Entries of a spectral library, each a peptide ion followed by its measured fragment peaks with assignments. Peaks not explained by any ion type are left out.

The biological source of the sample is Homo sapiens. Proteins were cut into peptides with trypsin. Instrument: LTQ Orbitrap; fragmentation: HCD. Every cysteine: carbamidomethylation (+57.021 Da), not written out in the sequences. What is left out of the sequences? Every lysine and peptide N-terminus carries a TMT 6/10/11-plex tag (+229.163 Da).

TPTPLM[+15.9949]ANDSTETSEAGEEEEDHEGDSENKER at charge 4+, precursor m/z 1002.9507
175.119|11 (y1) / 230.169|23 (intact tag) / 331.217|22 (b1) / 358.179|11 (internal PLM[+15.9949]) / 443.748|19 (y5-H2O++) / 496.273|12 (y6++) / 511.307|11 (b3-H2O) / 529.318|100 (b3) /
658.286|15 (internal PLM[+15.9949]AND) / 711.460|11 (a5) / 715.346|47 (y10++) / 739.455|65 (b5) / 822.494|10 (b6-CH4SO) / 837.377|5 (y12++) / 886.489|27 (b6) / 901.901|15 (y13++) /
957.528|18 (b7) / 966.422|11 (y14++) / 991.538|26 (y6) / 1059.455|30 (y16++) / 1086.460|6 (y17-NH3++) / 1094.973|37 (y17++) / 1159.494|12 (y18++) / 1163.582|6 (y8) /
1186.594|6 (b9) / 1187.593|6 (b9 M+1) / 1203.009|32 (y19++) / 1253.534|12 (y20++) / 1254.034|31 (y20++ M+1) / 1318.067|8 (y21++) / 1429.688|10 (y10)
Chance of being right: 99%

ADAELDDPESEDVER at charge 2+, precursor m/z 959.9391
102.054|6 (immonium E) / 175.119|72 (y1) / 213.087|7 (internal DP) / 227.102|12 (internal PE) / 230.170|84 (intact tag) / 273.212|12 (a1) / 301.207|30 (b1) / 403.229|78 (y3) /
416.234|100 (b2) / 487.271|24 (b3) / 588.319|23 (a4) / 616.312|60 (b4) / 729.393|14 (b5) / 734.327|26 (y6) / 844.422|61 (b6) / 950.936|11 (prec-H2O++) /
1075.446|46 (y9)
Chance of being right: 98%

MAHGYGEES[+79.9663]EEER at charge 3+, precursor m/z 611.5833
102.055|3 (immonium E) / 110.071|46 (immonium H) / 136.076|33 (immonium Y) / 158.093|3 (y1-NH3) / 175.119|20 (y1) / 187.072|5 (internal GE) / 193.097|18 (internal GY-CO) / 221.093|6 (internal GY) /
230.171|7 (intact tag) / 278.114|4 (internal GYG) / 285.157|100 (b3++) / 287.135|3 (y2-NH3) / 304.162|26 (y2) / 313.668|94 (b4++) / 333.216|5 (a1) / 361.211|19 (b1) /
395.200|13 (b5++) / 404.253|11 (a2) / 415.194|3 (y3-H2O) / 423.711|24 (b6++) / 432.248|88 (b2) / 433.205|11 (y3) / 488.232|16 (b7++) / 541.312|13 (a3) /
544.240|4 (y4-H2O) / 552.753|5 (b8++) / 562.247|8 (y4) / 569.307|27 (b3) / 578.925|23 (prec-H3PO4+++) / 587.264|6 (b9-H3PO4++) / 626.329|32 (b4) / 631.269|19 (y5-H3PO4) /
651.785|4 (b10-H3PO4++) / 652.288|4 (b10-H3PO4++ M+1) / 716.307|4 (b11-H3PO4++) / 760.312|33 (y6-H3PO4) / 761.397|3 (a5) / 789.393|5 (b5) / 846.414|4 (b6) / 889.354|14 (y7-H3PO4) /
946.376|68 (y8-H3PO4) / 1044.353|3 (y8) / 1109.439|16 (y9-H3PO4) / 1166.460|19 (y10-H3PO4)
Chance of being right: 99%

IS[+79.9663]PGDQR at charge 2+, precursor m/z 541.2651
112.087|2 (immonium R-NH3) / 158.092|2 (y1-NH3) / 175.119|10 (y1) / 230.170|15 (intact tag) / 285.167|6 (y2-H2O) / 286.151|9 (y2-NH3) / 303.177|100 (y2) / 315.260|7 (a1) /
343.254|8 (b1) / 412.275|42 (b2-H3PO4) / 482.255|1 (a2) / 492.277|75 (prec-H3PO4++) / 510.251|4 (b2) / 532.260|3 (prec-H2O++) / 555.253|1 (y5-NH3) / 566.349|4 (b4-H3PO4) /
572.278|30 (y5) / 641.299|4 (y6-H3PO4) / 664.325|1 (b4) / 681.376|45 (b5-H3PO4) / 779.353|12 (b5) / 809.441|2 (b6-H3PO4)
Chance of being right: 98%

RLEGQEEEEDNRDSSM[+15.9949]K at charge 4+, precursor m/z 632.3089
102.054|6 (immonium E) / 230.170|13 (intact tag) / 314.703|8 (b3++) / 376.276|14 (y1) / 471.761|7 (b6++) / 509.777|48 (y7-CH4SO++) / 536.284|7 (b7++) / 541.777|23 (y7++) /
572.277|4 (b12+++) / 600.807|6 (b8++) / 610.623|8 (b13+++) / 616.308|100 (prec-CH4SO++++) / 616.559|85 (prec-CH4SO++++ M+1) / 627.803|4 (prec-H2O++++) / 628.054|2 (prec-NH3++++) / 665.328|11 (b9++) /
722.840|52 (b10++)
Chance of being right: 99%